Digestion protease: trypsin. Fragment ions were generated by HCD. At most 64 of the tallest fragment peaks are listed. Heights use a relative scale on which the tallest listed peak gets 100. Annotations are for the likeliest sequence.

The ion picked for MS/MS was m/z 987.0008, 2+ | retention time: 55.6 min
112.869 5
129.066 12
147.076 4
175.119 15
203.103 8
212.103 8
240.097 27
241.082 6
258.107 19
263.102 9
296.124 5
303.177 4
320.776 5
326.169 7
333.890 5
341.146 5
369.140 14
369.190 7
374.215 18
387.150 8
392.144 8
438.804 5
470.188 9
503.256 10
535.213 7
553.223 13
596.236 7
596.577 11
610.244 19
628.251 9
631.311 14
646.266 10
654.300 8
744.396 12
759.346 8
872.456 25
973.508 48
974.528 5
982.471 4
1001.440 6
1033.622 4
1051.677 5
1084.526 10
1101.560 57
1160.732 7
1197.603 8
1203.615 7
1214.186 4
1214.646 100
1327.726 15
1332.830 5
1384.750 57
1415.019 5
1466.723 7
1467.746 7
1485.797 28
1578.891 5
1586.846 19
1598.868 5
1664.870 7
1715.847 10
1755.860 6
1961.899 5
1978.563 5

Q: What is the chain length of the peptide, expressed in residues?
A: The peptide has 17 residues.

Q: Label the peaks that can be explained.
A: 175.119 -> y1 | 303.177 -> y2 | 374.215 -> y3 | 503.256 -> y4 | 631.311 -> y5 | 744.396 -> y6 | 872.456 -> y7 | 973.508 -> y8 | 1214.646 -> y10 | 1327.726 -> y11 | 1384.750 -> y12 | 1485.797 -> y13 | 1586.846 -> y14 | 258.107 -> b2 | 387.150 -> b3 | 646.266 -> b6 | 759.346 -> b7 | 240.097 -> b2-H2O | 241.082 -> b2-NH3 | 369.140 -> b3-H2O | 470.188 -> b4-H2O | 628.251 -> b6-H2O | 203.103 -> internal-TT

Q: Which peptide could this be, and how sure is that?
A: EQETTGILQTQLQEAQR (almost certain)